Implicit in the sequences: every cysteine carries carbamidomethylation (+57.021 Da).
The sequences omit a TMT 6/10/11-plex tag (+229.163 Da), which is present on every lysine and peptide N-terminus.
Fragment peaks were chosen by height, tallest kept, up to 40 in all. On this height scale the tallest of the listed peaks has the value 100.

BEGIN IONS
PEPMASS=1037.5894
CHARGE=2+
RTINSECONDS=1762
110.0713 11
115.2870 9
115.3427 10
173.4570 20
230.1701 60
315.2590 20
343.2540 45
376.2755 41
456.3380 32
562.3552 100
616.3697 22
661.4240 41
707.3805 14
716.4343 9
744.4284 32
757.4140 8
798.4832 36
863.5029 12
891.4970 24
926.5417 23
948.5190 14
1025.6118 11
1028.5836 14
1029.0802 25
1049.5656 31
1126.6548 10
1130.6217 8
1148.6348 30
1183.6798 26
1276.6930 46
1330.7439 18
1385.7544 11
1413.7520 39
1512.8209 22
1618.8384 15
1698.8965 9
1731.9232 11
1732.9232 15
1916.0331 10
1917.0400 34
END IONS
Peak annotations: 376.2755 is y1 +K, 562.3552 is y2 +W, 661.4240 is y3 +V, 798.4832 is y4 +H, 926.5417 is y5 +Q, 1025.6118 is y6 +V, 1126.6548 is y7 +T, 1183.6798 is y8 +G, 1330.7439 is y9 +F, 1618.8384 is y11 +CQ, 1731.9232 is y12 +L, 343.2540 is b1 +L, 456.3380 is b2 +L, 616.3697 is b3 +C, 744.4284 is b4 +Q, 891.4970 is b5 +F, 948.5190 is b6 +G, 1049.5656 is b7 +T, 1148.6348 is b8 +V, 1276.6930 is b9 +Q, 1413.7520 is b10 +H, 707.3805 is b10^2, 1512.8209 is b11 +V, 1698.8965 is b12 +W, 1130.6217 is b8-18, 315.2590 is a1, 716.4343 is a4, 863.5029 is a5, 1385.7544 is a10, 1028.5836 is p-18^2, 1029.0802 is p-17^2, 110.0713 is imm(H), 230.1701 is cleaved tag, 1732.9232 is y12 iso1
Candidates, best first: {"LLCQFGTVQHVWK": "99%"}
Modifications: only the fixed ones | Precursor error: +2.1 ppm | Organism: Homo sapiens | Neutral mass: 2073.164 Da | Peptide ends: one end was not made by the enzyme | Stretches of unproven order: none

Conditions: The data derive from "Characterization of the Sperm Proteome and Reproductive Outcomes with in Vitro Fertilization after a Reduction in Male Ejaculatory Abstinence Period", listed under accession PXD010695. This one is from Homo sapiens. Recorded for this sample: material: sperm from semen; clinical group: normal. enzyme=trypsin. The mass spectrometer used was Orbitrap Fusion, with HCD as the fragmentation method.